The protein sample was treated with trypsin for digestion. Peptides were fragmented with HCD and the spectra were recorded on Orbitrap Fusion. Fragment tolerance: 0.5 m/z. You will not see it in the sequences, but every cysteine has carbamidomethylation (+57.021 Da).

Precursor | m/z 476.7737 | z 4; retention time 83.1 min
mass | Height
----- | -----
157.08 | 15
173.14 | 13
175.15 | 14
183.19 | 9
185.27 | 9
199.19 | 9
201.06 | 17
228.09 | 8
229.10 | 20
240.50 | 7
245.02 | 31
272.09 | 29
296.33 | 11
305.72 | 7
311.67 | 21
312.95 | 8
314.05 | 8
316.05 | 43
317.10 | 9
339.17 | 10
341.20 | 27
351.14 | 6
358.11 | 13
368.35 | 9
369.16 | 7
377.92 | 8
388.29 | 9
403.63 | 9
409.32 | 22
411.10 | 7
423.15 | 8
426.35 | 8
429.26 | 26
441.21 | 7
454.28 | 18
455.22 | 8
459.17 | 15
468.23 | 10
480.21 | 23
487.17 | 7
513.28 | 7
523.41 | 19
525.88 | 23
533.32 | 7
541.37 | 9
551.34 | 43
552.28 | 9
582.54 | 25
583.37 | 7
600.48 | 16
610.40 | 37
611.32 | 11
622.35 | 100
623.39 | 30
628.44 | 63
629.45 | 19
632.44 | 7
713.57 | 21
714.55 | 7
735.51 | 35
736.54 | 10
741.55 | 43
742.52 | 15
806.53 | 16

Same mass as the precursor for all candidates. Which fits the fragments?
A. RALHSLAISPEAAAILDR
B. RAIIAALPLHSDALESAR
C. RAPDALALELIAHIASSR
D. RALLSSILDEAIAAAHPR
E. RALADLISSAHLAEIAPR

Answer D: RALLSSILDEAIAAAHPR. Ion types: b and y; matched: 10 for A, 8 for B, 10 for C, 27 for D and 7 for E.

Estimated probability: 99%
Identified fragments:
- y1-H2O+, 157.08
- y1+, 175.15
- b2+, 228.09
- y2+, 272.09
- b3+, 341.20
- y10+++, 351.14
- y7++, 368.35
- y3+, 409.32
- a4+ or y12+++, 426.35
- b4+, 454.28
- y9++, 468.23
- y4+, 480.21
- b5-H2O+, 523.41
- y10++, 525.88
- y5-H2O+, 533.32
- b5+, 541.37
- y5+, 551.34
- y5+ M+1, 552.28
- y11++, 582.54
- b6-H2O+, 610.40
- b6-H2O+ M+1, 611.32
- y6+, 622.35
- y6+ M+1, 623.39
- b6+, 628.44
- b6+ M+1, 629.45
- y7+, 735.51
- y7+ M+1, 736.54
- b7+, 741.55
- b7+ M+1, 742.52
- y8+, 806.53